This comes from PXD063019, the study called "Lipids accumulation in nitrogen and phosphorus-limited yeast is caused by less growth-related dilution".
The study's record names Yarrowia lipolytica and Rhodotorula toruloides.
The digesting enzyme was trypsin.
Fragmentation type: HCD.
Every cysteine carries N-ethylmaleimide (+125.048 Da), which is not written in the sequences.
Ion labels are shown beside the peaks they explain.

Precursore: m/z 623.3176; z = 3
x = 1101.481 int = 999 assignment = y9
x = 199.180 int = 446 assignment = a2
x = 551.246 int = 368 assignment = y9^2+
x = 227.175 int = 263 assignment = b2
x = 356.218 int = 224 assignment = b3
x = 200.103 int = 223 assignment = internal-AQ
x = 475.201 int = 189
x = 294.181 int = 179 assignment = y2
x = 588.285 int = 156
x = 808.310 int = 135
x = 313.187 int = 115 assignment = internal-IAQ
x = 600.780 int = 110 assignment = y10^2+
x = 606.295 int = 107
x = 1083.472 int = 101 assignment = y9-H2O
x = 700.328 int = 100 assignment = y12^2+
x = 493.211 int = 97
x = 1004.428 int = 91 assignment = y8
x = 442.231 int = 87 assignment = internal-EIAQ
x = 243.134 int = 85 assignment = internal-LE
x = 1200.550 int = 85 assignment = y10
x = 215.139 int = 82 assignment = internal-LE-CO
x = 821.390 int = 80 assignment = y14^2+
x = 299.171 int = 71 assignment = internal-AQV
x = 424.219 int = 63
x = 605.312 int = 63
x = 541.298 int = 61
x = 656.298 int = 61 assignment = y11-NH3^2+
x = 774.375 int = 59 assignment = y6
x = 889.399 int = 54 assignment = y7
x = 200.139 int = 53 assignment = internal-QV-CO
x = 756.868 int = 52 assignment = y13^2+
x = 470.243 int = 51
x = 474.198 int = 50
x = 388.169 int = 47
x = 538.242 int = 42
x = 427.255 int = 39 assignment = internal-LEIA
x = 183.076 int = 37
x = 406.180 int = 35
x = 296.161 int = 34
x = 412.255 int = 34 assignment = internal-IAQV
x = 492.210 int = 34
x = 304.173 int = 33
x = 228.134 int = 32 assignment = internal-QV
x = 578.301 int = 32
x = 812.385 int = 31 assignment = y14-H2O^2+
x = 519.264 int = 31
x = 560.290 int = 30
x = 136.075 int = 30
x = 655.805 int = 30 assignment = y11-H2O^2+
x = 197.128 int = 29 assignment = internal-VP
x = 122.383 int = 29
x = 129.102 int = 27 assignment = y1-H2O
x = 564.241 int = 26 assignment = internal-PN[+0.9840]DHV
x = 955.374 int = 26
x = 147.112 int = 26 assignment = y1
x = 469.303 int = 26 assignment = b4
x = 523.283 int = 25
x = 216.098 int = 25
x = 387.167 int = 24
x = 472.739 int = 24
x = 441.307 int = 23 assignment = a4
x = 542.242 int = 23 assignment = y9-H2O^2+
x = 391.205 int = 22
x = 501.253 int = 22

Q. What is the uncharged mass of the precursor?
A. Using (m/z − 1.00728) × 3, the mass is 1866.931 Da.

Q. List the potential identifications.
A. LLEIAQVPN[+0.9840]DHVEDFK
Estimated confidence: 99%

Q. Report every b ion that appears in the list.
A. b2, b3 and b4.

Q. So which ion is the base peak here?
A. The signal at m/z 1101.481 is annotated y9: the last 9 residues (PNDHVEDFK), charge 1+.

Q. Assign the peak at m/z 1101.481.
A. m/z 1101.481 is labelled y9, which refers to the last 9 residues (PNDHVEDFK), charge 1+.